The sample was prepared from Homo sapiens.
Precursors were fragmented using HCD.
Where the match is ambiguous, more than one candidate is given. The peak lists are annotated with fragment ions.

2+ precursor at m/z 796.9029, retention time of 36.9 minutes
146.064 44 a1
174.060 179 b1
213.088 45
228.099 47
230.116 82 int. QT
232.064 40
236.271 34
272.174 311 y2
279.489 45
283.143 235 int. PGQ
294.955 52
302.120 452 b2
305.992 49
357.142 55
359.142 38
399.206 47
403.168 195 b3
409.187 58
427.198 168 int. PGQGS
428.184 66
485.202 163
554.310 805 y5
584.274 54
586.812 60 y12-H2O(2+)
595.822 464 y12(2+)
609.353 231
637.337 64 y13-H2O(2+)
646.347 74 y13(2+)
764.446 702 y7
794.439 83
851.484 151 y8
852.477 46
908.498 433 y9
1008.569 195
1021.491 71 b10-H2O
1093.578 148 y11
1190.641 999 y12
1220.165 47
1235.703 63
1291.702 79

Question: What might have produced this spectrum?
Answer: (ac)-MQTPGQGSPLPGQPR
P(correct): 99%
Competing matches: none in contention

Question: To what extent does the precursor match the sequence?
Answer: The m/z calculates to 796.8961, so the error is +8.5 ppm.